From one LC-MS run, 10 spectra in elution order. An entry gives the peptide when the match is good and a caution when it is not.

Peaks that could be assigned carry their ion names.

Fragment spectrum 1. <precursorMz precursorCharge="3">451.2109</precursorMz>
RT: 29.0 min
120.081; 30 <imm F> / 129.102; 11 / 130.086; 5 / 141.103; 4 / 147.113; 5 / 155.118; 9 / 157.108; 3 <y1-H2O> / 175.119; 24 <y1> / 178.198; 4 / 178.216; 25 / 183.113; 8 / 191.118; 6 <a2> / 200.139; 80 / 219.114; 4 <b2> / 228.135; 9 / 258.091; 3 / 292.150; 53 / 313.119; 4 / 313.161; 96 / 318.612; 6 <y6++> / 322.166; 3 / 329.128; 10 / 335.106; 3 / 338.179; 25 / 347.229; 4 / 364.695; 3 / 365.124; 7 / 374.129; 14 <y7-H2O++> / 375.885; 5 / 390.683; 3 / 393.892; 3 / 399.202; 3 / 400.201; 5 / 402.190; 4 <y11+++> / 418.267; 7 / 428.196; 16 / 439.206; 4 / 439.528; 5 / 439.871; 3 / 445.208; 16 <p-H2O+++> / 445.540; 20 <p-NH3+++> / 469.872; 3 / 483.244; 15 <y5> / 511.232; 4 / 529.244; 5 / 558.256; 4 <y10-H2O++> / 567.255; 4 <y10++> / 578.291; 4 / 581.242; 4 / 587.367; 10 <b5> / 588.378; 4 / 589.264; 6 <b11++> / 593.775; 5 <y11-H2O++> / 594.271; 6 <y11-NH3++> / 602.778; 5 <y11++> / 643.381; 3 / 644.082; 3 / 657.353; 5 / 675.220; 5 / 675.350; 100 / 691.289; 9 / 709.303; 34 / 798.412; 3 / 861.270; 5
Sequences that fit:
1. FALVREDGGGHR + a calcium ion in place of two protons (+37.947 Da) (site open) - fairly high, 90%

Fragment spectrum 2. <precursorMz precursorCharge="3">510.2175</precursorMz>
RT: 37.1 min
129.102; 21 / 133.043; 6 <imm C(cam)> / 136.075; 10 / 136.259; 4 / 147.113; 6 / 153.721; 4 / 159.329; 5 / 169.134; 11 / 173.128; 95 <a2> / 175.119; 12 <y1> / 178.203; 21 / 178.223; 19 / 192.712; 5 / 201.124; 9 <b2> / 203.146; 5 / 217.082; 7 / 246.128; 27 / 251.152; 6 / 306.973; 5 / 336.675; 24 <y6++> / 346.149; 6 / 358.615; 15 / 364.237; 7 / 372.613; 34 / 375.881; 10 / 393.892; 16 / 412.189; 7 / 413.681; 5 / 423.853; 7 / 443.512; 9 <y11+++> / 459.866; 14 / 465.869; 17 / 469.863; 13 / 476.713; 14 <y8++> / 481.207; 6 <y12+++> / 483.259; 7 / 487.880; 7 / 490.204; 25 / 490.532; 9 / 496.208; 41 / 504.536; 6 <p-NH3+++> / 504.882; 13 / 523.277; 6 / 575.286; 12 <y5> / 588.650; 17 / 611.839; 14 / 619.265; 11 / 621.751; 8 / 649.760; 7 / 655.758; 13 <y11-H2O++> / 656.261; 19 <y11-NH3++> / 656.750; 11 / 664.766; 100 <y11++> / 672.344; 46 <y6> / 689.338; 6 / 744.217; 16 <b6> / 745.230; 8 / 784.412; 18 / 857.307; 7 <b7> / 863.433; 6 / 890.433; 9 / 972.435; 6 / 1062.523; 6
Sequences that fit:
1. SISC(+57.02)EEIPGQQSR + a calcium ion in place of two protons (+37.947 Da) (site open) - fairly high, 90%

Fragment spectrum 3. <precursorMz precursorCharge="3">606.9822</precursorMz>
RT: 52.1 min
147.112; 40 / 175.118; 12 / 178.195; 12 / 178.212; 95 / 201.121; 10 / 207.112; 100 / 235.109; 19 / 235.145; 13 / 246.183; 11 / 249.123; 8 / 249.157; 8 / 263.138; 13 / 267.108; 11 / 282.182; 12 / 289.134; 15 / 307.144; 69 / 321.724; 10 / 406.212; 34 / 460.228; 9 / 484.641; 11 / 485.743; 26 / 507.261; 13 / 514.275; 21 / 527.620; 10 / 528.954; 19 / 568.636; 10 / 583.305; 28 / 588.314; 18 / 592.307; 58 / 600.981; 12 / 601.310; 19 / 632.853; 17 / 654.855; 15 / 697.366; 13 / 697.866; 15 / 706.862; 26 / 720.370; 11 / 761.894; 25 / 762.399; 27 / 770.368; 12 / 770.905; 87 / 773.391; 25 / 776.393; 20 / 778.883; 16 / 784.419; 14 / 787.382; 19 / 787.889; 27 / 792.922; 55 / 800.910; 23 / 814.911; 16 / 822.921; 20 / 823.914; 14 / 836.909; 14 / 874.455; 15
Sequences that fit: no confident match

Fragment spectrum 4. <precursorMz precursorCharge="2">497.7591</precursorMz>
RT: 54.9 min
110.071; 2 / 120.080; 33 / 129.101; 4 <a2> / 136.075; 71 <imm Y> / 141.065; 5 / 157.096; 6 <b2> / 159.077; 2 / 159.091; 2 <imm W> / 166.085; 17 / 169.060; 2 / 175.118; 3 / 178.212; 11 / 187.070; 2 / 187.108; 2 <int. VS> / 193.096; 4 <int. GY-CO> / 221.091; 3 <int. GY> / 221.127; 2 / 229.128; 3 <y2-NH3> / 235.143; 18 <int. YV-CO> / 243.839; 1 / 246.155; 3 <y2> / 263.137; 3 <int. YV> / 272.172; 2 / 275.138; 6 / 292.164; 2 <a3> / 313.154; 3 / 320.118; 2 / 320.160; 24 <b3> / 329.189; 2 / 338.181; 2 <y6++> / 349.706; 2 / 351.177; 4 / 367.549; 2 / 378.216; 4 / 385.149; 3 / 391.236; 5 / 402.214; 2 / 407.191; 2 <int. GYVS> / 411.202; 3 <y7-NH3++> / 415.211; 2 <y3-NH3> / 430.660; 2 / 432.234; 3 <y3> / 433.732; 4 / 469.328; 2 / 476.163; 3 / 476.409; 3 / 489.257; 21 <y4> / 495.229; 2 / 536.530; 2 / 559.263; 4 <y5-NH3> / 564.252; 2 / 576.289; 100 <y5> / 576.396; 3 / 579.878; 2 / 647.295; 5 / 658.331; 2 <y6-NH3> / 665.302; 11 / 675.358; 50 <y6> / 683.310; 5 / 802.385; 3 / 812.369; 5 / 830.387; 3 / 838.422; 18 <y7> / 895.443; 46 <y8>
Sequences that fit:
1. VGYVSGWGR(+14.02) - medium, 65%

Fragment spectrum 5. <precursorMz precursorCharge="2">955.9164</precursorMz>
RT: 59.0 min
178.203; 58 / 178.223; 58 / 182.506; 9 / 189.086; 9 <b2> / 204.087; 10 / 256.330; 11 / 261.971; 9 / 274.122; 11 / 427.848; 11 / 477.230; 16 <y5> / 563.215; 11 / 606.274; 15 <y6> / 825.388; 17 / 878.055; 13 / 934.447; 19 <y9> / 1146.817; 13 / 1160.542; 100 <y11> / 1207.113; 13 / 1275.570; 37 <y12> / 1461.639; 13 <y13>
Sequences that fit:
1. TSSSSWDPESLQEGSEGK - fairly high, 90%
Calculated mass: 1909.8177 Da
Backbone bonds with an ion: 7 of 17

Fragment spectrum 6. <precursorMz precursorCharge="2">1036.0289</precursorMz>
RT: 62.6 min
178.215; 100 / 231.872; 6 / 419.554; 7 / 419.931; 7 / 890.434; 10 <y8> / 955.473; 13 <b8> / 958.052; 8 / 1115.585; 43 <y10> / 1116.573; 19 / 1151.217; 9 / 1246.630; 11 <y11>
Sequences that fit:
1. YYLQGAKMPKPEASFSPR as its M+1 isotope - low, 60%

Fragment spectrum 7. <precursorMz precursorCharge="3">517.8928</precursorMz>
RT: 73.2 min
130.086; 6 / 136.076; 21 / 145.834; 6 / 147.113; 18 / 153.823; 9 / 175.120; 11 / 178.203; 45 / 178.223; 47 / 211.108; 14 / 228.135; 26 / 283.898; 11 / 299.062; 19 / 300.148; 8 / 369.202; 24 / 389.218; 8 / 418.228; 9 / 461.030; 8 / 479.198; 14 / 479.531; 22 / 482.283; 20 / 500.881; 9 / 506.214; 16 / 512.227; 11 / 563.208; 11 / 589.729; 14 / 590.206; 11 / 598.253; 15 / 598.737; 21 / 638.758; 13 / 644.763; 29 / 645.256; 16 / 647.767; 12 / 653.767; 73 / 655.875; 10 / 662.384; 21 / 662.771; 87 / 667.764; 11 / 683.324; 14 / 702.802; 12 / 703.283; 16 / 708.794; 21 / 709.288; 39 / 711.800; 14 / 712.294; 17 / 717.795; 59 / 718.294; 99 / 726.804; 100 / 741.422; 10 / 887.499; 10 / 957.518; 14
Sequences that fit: unknown

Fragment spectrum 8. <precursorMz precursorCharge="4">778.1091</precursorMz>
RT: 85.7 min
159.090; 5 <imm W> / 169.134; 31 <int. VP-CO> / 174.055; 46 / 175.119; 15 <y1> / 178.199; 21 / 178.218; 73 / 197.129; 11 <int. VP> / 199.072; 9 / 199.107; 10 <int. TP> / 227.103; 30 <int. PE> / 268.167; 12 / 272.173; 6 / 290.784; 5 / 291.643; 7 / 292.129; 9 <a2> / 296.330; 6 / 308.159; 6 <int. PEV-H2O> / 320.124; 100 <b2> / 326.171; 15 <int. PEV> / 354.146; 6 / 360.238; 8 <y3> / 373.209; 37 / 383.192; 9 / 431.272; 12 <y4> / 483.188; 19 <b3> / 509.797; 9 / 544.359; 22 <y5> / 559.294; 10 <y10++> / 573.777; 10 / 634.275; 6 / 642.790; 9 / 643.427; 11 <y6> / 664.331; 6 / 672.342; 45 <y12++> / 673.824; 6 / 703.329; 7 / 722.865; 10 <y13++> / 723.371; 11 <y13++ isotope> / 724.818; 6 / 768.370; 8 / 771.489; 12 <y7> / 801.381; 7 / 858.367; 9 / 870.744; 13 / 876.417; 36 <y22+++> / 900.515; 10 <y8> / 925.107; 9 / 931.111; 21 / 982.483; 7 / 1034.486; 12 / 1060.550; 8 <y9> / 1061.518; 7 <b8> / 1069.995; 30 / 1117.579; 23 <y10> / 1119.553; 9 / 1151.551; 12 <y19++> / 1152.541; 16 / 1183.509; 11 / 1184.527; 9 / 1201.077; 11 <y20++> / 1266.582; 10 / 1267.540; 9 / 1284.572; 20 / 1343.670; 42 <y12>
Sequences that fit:
1. TW(+31.99)YPEVPRC(+57.02)EWETPEGC(+57.02)EQVLAGKR - fairly high, 90%
Calculated mass: 3108.4070 Da
Backbone bonds with an ion: 16 of 24

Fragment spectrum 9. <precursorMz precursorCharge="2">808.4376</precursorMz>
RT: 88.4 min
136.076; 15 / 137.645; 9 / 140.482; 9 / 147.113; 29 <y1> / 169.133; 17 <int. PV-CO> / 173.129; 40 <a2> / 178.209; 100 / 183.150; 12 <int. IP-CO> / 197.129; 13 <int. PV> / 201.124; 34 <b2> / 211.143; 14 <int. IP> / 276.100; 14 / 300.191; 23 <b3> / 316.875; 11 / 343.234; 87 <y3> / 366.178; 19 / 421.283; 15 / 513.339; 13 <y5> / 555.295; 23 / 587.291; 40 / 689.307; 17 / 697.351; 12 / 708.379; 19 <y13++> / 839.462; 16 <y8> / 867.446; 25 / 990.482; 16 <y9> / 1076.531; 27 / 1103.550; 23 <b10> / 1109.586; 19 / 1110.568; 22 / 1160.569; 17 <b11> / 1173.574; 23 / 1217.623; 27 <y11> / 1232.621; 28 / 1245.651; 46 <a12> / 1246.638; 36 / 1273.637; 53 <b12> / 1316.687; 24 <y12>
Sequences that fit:
1. TVVVNIENPDGIPVK with a sodium ion in place of a proton (+21.982 Da) (unlocalised) - fairly high, 90%

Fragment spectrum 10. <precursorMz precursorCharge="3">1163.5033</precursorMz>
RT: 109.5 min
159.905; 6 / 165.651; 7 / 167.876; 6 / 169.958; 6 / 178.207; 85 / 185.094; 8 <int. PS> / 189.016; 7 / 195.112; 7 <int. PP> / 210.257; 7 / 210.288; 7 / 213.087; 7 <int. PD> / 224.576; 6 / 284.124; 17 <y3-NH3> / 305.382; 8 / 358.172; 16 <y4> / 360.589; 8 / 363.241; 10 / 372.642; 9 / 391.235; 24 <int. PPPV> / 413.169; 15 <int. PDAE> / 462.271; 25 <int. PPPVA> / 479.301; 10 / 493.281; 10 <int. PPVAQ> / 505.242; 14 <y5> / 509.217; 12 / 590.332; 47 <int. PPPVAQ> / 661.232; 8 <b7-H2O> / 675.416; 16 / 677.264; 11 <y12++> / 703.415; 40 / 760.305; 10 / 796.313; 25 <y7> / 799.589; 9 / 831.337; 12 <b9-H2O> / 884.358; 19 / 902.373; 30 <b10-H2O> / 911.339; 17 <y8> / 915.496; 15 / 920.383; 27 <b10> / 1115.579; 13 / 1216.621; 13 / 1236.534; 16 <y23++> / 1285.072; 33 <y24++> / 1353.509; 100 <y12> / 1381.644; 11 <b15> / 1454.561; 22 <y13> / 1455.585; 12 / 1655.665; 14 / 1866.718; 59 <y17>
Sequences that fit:
1. C(+57.02)SGTEGSVAAPPPVAQLPDAETPSEEDC(+57.02)MFGN(-17.03)GK - low, 40%

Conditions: The sample originates from Macaca mulatta. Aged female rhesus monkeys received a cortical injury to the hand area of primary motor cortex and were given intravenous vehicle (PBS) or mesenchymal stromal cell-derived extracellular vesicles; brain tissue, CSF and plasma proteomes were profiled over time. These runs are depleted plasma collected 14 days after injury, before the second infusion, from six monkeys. Experimental condition: material: depleted plasma; health: cortical injury of primary motor cortex; time: 14 days after injury (before second infusion). The enzyme used for digestion was trypsin. The instrument in this experiment was Orbitrap Fusion Lumos; ions were fragmented by HCD.